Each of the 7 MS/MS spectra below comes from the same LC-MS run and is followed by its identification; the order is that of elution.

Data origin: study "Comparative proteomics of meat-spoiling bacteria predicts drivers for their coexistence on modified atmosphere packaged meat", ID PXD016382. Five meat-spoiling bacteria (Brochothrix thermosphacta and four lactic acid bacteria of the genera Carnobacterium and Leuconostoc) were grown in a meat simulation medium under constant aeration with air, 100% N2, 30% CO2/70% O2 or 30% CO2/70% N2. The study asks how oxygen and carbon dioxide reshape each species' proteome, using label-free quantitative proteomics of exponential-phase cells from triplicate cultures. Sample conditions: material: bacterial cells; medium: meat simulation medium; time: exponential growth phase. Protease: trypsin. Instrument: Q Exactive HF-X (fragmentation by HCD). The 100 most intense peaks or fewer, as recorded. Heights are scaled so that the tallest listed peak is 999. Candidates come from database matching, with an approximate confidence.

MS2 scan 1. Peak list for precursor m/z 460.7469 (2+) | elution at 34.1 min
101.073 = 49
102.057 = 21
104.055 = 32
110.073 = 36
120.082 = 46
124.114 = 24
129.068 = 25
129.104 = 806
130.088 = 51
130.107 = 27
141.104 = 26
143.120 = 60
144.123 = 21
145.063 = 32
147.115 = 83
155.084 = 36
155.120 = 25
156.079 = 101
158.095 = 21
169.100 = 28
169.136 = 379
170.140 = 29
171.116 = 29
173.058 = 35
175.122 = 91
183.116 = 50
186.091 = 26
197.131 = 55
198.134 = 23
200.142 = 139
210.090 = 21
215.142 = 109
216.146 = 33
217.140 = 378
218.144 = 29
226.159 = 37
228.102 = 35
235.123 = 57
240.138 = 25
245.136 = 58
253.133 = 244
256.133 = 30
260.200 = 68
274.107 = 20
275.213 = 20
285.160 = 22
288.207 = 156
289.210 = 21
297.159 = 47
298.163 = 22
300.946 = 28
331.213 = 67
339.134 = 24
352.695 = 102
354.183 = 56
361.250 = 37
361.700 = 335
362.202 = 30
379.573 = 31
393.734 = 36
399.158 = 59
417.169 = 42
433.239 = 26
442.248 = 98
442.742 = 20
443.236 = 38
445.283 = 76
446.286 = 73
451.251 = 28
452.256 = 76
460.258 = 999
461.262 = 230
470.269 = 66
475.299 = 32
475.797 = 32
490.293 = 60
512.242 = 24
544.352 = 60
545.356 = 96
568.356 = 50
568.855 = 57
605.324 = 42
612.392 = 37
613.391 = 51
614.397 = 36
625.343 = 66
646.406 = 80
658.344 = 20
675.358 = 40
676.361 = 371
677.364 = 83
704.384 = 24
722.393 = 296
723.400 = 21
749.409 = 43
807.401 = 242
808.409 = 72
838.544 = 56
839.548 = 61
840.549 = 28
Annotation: imm. E = 102.057, imm. M = 104.055, y1-H2O = 129.104, y1-NH3 = 130.088, y1-H2O isotope = 130.107, y1 = 147.115, a2 = 217.140, a2 isotope = 218.144, b2 = 245.136, y2 = 260.200, y3 = 361.250, int. ADET = 417.169, y4 = 490.293, y5 = 605.324, y6-H2O = 658.344, y6 = 676.361, y6 isotope = 677.364, y7 = 807.401, y7 isotope = 808.409
Ranked matches:
  IMADETIK [0.99]
Calculated mass: 919.4685 Da
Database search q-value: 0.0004
Measured neutral mass: 919.479 Da

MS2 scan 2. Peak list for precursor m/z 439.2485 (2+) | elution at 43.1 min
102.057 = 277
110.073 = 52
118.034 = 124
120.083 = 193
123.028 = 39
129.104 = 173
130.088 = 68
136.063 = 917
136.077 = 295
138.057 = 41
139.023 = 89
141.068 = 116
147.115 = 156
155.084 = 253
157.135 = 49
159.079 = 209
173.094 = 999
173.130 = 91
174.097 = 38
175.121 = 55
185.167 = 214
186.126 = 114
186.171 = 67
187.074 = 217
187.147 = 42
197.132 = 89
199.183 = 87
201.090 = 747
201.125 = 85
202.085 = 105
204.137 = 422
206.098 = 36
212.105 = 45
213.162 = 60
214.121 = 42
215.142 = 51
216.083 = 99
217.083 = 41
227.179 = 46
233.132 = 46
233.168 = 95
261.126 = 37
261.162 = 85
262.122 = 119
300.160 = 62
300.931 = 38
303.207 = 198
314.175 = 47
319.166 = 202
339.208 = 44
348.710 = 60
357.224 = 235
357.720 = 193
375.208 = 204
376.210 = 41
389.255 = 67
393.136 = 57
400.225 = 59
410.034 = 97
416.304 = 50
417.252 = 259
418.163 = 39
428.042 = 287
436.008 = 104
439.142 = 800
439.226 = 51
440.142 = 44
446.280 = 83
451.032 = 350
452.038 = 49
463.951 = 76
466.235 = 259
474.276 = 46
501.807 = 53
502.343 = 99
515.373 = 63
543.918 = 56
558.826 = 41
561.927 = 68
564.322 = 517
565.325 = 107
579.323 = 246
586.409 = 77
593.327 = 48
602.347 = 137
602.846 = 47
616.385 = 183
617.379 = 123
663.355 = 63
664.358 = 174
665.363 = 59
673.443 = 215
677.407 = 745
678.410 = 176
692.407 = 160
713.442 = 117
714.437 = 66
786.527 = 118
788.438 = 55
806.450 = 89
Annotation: imm. E = 102.057, imm. F = 120.083, y1-H2O = 129.104, y1-NH3 = 130.088, y1 = 147.115, a2 = 173.094, a2 isotope = 174.097, y2-H2O = 186.126, b2 = 201.090, y2 = 204.137, y3 = 303.207, b3 = 314.175, y6++ = 339.208, int. LFN = 375.208, int. LFN isotope = 376.210, y4-NH3 = 400.225, y4 = 417.252, int. LFNV = 474.276, y5 = 564.322, y5 isotope = 565.325, y6 = 677.407, y6 isotope = 678.410, y7-H2O = 788.438, y7 = 806.450
Ranked matches:
  AELFNVGK [0.99]
Calculated mass: 876.4705 Da
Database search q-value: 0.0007
Protein's organism: Carnobacterium maltaromaticum
Measured neutral mass: 876.482 Da
Likely co-fragmented peptide: YPNLTIR [z=2] - y1 = 175.121, b2 = 261.126, y3 = 389.255, y4 = 502.343, y5 = 616.385, y6 = 713.442

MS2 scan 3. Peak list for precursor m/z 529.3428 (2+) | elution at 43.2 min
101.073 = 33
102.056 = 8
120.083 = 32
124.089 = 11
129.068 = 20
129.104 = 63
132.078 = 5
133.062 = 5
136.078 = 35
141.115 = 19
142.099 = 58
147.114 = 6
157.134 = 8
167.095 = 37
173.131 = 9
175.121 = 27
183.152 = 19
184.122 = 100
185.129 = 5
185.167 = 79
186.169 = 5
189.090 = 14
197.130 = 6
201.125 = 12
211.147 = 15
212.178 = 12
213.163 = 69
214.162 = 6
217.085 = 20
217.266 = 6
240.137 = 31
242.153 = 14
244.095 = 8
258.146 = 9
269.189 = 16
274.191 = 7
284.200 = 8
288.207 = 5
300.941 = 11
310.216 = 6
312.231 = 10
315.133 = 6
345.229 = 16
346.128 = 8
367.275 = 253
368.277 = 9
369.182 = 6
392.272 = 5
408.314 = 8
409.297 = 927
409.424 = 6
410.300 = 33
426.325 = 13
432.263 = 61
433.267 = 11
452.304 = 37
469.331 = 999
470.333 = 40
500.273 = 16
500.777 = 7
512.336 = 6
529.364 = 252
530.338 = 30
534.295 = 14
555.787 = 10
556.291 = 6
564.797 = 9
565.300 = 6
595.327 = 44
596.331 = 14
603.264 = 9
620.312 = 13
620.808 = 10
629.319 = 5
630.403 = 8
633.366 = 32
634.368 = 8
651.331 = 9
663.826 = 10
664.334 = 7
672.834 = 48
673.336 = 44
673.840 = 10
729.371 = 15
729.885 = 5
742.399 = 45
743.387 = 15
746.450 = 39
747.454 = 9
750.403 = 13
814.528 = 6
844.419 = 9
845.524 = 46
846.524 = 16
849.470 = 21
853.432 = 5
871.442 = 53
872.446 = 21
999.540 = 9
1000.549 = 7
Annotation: y1-H2O = 129.104, y1 = 147.114, a2 = 185.167, a2 isotope = 186.169, b2 = 213.163, b3 = 312.231, y5 = 534.295, y6 = 633.366, y6 isotope = 634.368, y7 = 746.450, y7 isotope = 747.454, y8 = 845.524, y8 isotope = 846.524
Ranked matches:
  VLVIVNTATK [0.90]
Calculated mass: 1056.6543 Da
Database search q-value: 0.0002
Protein's organism: Carnobacterium maltaromaticum
Measured neutral mass: 1056.671 Da
Likely co-fragmented peptide: GALSEEKEFYSAVR [z=3] - b2 = 129.068, y1 = 175.121, b3 = 242.153, y2 = 274.191, y3 = 345.229, y4 = 432.263, y5 = 595.327, y6 = 742.399, b8 = 844.419, y7 = 871.442, y8 = 999.540

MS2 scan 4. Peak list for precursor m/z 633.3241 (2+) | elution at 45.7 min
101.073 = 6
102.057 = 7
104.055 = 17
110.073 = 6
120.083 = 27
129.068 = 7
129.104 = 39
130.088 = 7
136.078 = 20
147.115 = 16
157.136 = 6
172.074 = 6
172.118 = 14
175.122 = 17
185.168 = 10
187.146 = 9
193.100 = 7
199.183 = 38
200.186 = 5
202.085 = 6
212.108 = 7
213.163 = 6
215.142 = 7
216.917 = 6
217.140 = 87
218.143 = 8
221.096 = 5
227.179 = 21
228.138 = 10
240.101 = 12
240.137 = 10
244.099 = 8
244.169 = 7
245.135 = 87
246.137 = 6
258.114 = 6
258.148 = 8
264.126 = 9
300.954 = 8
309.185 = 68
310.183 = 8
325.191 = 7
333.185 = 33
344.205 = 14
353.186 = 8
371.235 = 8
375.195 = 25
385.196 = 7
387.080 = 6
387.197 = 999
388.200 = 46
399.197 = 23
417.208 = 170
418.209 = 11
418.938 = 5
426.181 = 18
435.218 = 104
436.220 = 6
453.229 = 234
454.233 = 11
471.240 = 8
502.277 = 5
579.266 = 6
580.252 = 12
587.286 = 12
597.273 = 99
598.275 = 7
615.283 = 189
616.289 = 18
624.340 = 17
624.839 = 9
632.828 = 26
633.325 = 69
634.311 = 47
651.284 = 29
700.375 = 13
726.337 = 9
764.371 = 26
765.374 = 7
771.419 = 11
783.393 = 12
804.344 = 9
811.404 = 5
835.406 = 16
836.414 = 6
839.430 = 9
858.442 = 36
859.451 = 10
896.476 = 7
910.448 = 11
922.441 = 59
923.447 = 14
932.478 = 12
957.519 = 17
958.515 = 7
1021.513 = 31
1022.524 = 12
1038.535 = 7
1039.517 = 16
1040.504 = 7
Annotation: imm. E = 102.057, imm. M = 104.055, y1 = 175.122, a2 = 217.140, a2 isotope = 218.143, b2 = 245.135, b2 isotope = 246.137, b3 = 344.205, b5 = 502.277, y4 = 580.252, y5-CH4SO = 587.286, prec++ = 633.325, y5 = 651.284, y6-CH4SO = 700.375, y6 = 764.371, y6 isotope = 765.374, y7 = 835.406, y7 isotope = 836.414, y8-CH4SO = 858.442, y8-CH4SO isotope = 859.451, y8 = 922.441, y8 isotope = 923.447, y9-CH4SO = 957.519, y9-CH4SO isotope = 958.515, y9 = 1021.513, y9 isotope = 1022.524
Ranked matches:
  MLVSALAEM[+15.9949]ER [0.90]
Calculated mass: 1264.6155 Da
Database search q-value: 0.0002
Protein's organism: Carnobacterium maltaromaticum
Measured neutral mass: 1264.634 Da

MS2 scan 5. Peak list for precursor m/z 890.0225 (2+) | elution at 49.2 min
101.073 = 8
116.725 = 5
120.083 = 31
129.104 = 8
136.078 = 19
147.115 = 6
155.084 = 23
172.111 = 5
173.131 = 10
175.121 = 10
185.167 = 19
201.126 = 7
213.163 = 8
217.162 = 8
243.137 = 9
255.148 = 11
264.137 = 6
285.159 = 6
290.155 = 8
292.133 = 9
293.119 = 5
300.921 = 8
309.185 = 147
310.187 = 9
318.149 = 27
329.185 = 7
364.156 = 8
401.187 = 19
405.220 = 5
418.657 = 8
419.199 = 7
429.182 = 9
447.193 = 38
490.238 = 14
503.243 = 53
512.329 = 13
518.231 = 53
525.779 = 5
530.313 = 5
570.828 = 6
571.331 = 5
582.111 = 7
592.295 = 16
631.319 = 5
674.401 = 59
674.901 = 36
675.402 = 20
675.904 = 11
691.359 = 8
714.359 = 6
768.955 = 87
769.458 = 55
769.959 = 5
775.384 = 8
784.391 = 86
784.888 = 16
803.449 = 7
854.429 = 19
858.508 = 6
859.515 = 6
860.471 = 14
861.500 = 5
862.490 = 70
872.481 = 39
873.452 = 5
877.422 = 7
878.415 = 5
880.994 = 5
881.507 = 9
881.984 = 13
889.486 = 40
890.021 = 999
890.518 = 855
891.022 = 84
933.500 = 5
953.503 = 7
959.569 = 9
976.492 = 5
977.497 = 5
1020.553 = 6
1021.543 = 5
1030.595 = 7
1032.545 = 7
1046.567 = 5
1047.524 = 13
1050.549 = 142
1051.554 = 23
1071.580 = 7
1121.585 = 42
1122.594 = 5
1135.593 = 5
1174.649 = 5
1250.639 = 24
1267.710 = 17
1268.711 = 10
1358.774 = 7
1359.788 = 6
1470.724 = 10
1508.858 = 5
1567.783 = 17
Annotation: imm. Q = 101.073, y1 = 175.121, b2 = 243.137, y2-NH3 = 255.148, b4 = 512.329, y13++ = 768.955, y13++ isotope = 769.458, y13++ 2nd isotope = 769.959, prec-NH3++ = 881.507, prec++ = 890.021, prec++ isotope = 890.518, prec++ 2nd isotope = 891.022, y11 = 1267.710, y11 isotope = 1268.711
Ranked matches:
  LEIRPQEISTQVLPR [0.85]
Calculated mass: 1778.0050 Da
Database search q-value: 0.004
Protein's organism: Carnobacterium maltaromaticum
Measured neutral mass: 1778.030 Da

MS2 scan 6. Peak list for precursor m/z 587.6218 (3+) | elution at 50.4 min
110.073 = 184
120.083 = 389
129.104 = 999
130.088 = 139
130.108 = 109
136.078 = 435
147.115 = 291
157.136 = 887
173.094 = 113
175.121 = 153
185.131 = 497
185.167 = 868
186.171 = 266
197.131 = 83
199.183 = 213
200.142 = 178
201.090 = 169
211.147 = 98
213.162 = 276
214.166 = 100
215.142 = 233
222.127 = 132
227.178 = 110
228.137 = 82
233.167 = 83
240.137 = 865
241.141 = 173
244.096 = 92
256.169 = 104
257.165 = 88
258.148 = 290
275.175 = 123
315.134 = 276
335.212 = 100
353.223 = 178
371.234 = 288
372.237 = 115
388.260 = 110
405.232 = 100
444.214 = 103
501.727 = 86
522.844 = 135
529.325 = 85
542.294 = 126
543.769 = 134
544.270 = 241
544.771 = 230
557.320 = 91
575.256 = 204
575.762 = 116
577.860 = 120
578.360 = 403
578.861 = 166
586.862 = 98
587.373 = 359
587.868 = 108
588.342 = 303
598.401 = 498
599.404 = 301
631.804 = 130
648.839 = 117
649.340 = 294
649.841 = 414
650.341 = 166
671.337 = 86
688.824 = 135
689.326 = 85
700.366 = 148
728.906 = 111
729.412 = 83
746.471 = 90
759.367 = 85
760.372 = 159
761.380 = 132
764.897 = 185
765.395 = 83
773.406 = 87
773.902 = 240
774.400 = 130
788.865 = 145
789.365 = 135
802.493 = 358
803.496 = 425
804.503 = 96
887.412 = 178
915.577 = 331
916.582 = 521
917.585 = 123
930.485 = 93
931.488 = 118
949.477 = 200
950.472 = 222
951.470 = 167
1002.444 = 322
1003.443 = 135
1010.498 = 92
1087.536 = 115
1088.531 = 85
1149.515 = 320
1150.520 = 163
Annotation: imm. H = 110.073, imm. F = 120.083, a2 = 157.136, y1 = 175.121, b2 = 185.131, b3 = 256.169, y2-NH3 = 257.165, int. AEN = 315.134, y3 = 405.232, y7++ = 444.214, y8++ = 501.727, y4 = 542.294, y9++ = 575.256, y9++ isotope = 575.762, y10++ = 631.804, y5 = 671.337, y11++ = 688.824, y11++ isotope = 689.326, y13++ = 788.865, y13++ isotope = 789.365, y7 = 887.412, y8 = 1002.444, y8 isotope = 1003.443, y9 = 1149.515, y9 isotope = 1150.520
Ranked matches:
  ALAENLFDSEEHMVR [0.99]
Calculated mass: 1759.8199 Da
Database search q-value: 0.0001
Protein's organism: Carnobacterium maltaromaticum
Measured neutral mass: 1759.844 Da
Likely co-fragmented peptide: EKLGFPLLQK [z=2] - y1 = 147.115, b2 = 258.148, y2 = 275.175, b3 = 371.234, y3 = 388.260, y5 = 598.401, y7 = 802.493, y8 = 915.577

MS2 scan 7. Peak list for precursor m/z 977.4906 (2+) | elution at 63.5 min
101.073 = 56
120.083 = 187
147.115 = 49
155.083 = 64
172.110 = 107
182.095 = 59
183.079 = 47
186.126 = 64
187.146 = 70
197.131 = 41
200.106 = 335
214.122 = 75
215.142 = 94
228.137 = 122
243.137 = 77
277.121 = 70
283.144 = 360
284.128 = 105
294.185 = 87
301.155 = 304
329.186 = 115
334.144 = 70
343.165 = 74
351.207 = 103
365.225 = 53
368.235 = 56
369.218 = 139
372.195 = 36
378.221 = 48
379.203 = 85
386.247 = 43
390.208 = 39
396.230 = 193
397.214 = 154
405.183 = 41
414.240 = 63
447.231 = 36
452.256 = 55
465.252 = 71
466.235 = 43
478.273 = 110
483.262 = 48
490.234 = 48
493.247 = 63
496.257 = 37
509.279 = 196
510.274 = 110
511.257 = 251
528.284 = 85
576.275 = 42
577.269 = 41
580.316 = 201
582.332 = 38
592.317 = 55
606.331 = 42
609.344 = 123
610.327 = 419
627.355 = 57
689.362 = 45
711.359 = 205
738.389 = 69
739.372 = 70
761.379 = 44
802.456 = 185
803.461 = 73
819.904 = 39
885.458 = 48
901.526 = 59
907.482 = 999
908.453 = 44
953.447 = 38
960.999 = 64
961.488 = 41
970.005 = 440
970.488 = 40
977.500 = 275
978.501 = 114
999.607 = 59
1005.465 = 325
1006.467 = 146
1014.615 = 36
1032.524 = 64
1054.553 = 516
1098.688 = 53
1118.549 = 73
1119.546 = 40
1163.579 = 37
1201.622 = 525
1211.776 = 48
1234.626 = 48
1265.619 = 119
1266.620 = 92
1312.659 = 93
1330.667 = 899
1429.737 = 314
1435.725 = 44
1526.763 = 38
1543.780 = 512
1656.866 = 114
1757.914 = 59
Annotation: imm. F = 120.083, y1 = 147.115, a2 = 215.142, b2 = 243.137, b3-H2O = 372.195, b3 = 390.208, b5 = 576.275, y4 = 577.269, b6 = 689.362, y8 = 1005.465, y8 isotope = 1006.467, y9 = 1118.549, y9 isotope = 1119.546, y10 = 1265.619, y10 isotope = 1266.620, y12 = 1435.725
Ranked matches:
  ELFEGIFIPTTEDWEK [0.90]
Calculated mass: 1952.9408 Da
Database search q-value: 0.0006
Protein's organism: Carnobacterium maltaromaticum
Measured neutral mass: 1952.967 Da